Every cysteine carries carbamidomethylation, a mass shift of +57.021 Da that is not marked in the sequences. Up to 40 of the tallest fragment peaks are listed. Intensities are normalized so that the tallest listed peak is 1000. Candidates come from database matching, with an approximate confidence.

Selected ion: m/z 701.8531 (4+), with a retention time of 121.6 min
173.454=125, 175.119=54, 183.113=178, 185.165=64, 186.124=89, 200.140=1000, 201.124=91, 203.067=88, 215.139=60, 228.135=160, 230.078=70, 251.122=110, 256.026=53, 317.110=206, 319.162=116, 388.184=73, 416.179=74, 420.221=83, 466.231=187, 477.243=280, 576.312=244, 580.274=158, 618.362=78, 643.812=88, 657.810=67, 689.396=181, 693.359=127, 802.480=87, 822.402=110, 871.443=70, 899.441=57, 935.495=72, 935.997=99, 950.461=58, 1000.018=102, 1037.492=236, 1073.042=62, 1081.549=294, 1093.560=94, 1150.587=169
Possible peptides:
#1 NISDNVYEAIREHLLSQELNFGDK: 99%
Theoretical neutral mass: 2803.3777 Da
Backbone bonds with an ion: 12 of 23
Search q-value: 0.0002
Protein match: Transcriptional regulator, GntR family (HMPREF0397_0649, D5RBR4)
Protein positions: 7-30
Species: Fusobacterium nucleatum
Neutral mass: 2803.383 Da
Annotated peaks:
mz,ion
200.140,a2
1081.549,y18(2+)
1037.492,y9
317.110,internal SDN
466.231,y4
183.113,internal IS-H2O
1150.587,y10
228.135,b2
580.274,y5
693.359,y6
319.162,y3
822.402,y7
1000.018,y17(2+)
935.997,y16(2+) 13C
201.124,internal IS
203.067,internal SD
416.179,internal SDNV
935.495,y16(2+)
230.078,internal DN
1073.042,y18-NH3(2+)
950.461,y8

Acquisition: Organism: Fusobacterium nucleatum subsp. nucleatum ATCC 23726. Experimental condition: strain: ATCC 23726; material: cells; genome: NZ_CP028109.1. Proteins were subjected to digestion with trypsin. Recorded with HCD fragmentation (instrument: Orbitrap Fusion).